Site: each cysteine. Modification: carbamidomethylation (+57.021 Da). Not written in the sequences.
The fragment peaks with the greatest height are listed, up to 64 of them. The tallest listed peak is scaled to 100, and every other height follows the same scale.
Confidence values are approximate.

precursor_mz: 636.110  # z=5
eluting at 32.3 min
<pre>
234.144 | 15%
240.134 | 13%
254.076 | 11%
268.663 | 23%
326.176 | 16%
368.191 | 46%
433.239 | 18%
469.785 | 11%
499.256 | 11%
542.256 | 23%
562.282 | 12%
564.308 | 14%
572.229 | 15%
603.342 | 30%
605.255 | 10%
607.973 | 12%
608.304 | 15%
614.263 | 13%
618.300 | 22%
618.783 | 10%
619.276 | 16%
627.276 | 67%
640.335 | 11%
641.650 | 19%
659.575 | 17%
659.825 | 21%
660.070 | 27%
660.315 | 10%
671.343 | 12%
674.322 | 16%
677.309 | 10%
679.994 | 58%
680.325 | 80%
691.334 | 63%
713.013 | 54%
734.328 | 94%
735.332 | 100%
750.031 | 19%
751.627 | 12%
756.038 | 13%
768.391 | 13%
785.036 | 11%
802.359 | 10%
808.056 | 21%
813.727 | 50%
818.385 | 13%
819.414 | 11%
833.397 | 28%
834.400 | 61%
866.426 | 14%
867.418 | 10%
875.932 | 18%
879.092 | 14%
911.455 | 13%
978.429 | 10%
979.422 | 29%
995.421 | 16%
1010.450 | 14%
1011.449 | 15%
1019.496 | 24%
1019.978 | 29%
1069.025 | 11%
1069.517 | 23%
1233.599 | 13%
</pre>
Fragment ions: y7 at 691.334, y13++ at 671.343, y15++ +GH at 768.391, y17++ +SQ at 875.932, y18++ +A at 911.455, y18+++ at 607.973, y19+++ +T at 641.650, y20++ +D at 1019.496, y20+++ at 679.994, y21++ +V at 1069.025, y21+++ at 713.013, y24+++ +SSQ at 813.727, y26+++ +PV at 879.092, b6 at 542.256, y7-NH3 at 674.322, y17-NH3++ at 867.418, int PAA at 240.134, int PAAQ at 368.191, y18+++ 13C at 608.304, y20+++ 13C at 680.325
ID: SSPAAQPVSSQVDTASQGHGVTHQKPASSSSR [90%]
PTMs: none; Calculated mass: 3175.5242 Da; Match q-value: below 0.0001; Source protein: 5'-3' exoribonuclease 1 (Xrn1, G3GSY8); Location: 1678-1709; Species: Cricetulus griseus; Neutral mass: 3175.514 Da; Order taken from the database: S1-Q6, P7-V8, S9-Q11, S16-Q17, G18-H19, G20-K25, P26-R32

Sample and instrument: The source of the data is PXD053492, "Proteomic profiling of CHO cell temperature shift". The sample was sourced from Cricetulus griseus. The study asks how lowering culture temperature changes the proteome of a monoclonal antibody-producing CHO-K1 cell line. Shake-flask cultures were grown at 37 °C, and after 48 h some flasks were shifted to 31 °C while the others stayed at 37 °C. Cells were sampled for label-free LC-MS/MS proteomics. The sample: strain: CHO-K1 (monoclonal antibody producing); material: cells; medium: SFM-II; treatment: temperature shift to 31 °C. Proteolysis: trypsin. The mass spectrometer used was Orbitrap Eclipse, with HCD as the fragmentation method.